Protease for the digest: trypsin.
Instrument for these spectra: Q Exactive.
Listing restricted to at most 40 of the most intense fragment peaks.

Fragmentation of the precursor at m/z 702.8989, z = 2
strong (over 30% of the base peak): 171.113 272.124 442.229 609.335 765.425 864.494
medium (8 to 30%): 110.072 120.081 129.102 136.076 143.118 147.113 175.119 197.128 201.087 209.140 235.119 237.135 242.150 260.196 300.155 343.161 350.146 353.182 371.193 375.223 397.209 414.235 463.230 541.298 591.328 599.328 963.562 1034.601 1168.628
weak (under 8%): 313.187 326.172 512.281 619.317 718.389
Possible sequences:
- VAEAAVVGVPHDIK: 0.99
Modifications: none
Chemical formula: C63H105N17O19
Precursor mass error: +4.3 ppm
Matched intensity: 84%
Backbone bonds with an ion: 11 of 13
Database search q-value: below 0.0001
Observed mass: 1403.783 Da
Order taken from the database: V1-A2, G8-V9
Annotation:
- imm H, 110.072
- y1-H2O, 129.102
- a2, 143.118
- y1, 147.113
- b2, 171.113
- int(VP), 197.128
- int(AE), 201.087
- int(PH), 235.119
- int(AAV), 242.150
- y2, 260.196
- int(AEA), 272.124
- b3, 300.155
- int(AEAA), 343.161
- int(PHD), 350.146
- b4-H2O, 353.182
- b4, 371.193
- y3, 375.223
- a5, 414.235
- b5, 442.229
- int(PHDI), 463.230
- y4, 512.281
- b6, 541.298
- y5-H2O, 591.328
- y5, 609.335
- y7, 765.425
- y8, 864.494
- y9, 963.562
- y10, 1034.601